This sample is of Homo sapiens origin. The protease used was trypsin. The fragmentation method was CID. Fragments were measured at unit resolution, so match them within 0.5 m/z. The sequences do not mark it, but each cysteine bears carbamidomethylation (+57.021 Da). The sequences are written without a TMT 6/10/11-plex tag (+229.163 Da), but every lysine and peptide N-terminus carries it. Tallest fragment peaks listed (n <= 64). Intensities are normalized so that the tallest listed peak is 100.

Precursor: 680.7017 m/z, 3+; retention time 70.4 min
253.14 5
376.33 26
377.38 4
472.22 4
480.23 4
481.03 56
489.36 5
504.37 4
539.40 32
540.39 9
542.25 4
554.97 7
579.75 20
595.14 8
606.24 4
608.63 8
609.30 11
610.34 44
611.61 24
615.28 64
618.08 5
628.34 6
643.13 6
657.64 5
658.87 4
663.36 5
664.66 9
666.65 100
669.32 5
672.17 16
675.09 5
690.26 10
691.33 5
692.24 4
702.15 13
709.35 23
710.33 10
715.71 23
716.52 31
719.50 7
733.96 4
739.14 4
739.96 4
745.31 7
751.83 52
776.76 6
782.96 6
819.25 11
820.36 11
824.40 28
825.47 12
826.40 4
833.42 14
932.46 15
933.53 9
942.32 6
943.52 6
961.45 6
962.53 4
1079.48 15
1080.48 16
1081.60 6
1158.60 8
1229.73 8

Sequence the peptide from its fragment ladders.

Neutral mass 2039.083 Da (precursor m/z 680.7017, 3+).

y ions read from the C-terminal end; the starting point is water plus a proton (19.018):
y1 376.33: +357.31 = K(+229.16)
y2 539.40: +163.07 = Y
y3 610.34: +70.94 = A
y4 709.35: +99.01 = V
y5 824.40: +115.05 = D
y6 961.45: +137.05 = H
What remains between the final y ion and the whole peptide (MH+)? 1078.64 = a gap, not read here

b ions read from the N-terminal end; the starting point is a proton (1.007):
b 690.26: +689.25 = a gap, not read here
b 819.25: +128.99 = E
b 932.46: +113.21 = L/I
b 1079.48: +147.02 = F

Partial sequence: [gap 689.25]ELFHDVAYK. Leu and Ile weigh the same, so both are written L.

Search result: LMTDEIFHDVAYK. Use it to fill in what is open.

689.25 Da is (+229.16)-LMTD, whose residues add up to 689.362.
The whole peptide comes to 2039.080 Da, against 2039.083 measured.

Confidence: confident
Peak labels: 666.65 (b9 2+), 481.03 (y6 2+), 751.83 (b11 2+), 610.34 (y3), 539.40 (y2), 824.40 (y5), 376.33 (y1), 611.61 (y8 2+), 709.35 (y4), 715.71 (b10 2+), 1079.48 (b7), 932.46 (b6), 825.47 (y5 13C), 819.25 (b5), 609.30 (b8 2+), 710.33 (y4 13C), 690.26 (b4), 933.53 (b6 13C), 554.97 (y7 2+), 961.45 (y6), 377.38 (y1 13C), 472.22 (y6-H2O 2+), 962.53 (y6 13C)